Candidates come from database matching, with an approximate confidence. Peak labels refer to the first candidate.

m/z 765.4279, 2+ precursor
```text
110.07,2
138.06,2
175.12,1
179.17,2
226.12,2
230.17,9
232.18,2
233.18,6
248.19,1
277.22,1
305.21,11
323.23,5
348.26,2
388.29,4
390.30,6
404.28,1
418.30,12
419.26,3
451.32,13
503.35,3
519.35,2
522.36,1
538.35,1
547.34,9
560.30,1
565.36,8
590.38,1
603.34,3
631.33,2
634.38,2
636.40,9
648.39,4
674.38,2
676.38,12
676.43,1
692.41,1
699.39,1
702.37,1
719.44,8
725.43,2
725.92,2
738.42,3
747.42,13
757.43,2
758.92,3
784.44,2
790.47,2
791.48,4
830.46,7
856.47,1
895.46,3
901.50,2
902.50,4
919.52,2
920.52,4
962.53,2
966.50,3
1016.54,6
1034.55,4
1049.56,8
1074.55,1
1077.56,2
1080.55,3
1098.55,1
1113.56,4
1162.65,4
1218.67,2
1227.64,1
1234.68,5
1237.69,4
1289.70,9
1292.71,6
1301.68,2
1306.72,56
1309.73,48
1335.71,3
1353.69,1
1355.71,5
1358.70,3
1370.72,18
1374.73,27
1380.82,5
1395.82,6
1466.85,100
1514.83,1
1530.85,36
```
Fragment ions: 451.32: y1 +K(+304.21), 565.36: y2 +N, 636.40: y3 +A, 418.30: b1 +(+304.21)-L, 547.34: b2 +E, 676.38: b3 +E, 747.42: b4 +A, 719.44: y4-CH4SO, 790.47: y5-CH4SO, 919.52: y6-CH4SO, 966.50: y6-NH3, 830.46: b5-CH4SO, 901.50: b6-CH4SO, 390.30: a1, 519.35: a2, 648.39: a3, 305.21: cleaved tag
Ranked matches:
1) (+304.21)-LEEAM(+15.99)ANK(+304.21) | confident, 99%
Mass error: -0.2 ppm
Share of listed intensity explained: 21%
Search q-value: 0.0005
From protein: Glutathione S-transferase omega-1 (Gsto1, Q9Z339)
Position in protein: 153-160
Protein's organism: Rattus norvegicus
Neutral mass: 1528.841 Da
Stretches of unproven order: none

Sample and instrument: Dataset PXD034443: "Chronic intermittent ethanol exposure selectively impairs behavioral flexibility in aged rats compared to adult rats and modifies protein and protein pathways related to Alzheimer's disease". The sample was obtained from Rattus norvegicus. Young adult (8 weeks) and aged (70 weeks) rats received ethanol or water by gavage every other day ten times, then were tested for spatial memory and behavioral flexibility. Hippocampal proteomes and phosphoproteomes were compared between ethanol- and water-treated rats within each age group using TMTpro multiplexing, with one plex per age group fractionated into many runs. Sample conditions: material: hippocampus; time: aged (70 weeks old at start); tmt mix: ethanol gavage and water gavage rats; fraction: 1. The proteins had been digested by trypsin. MS instrument: Q Exactive HF.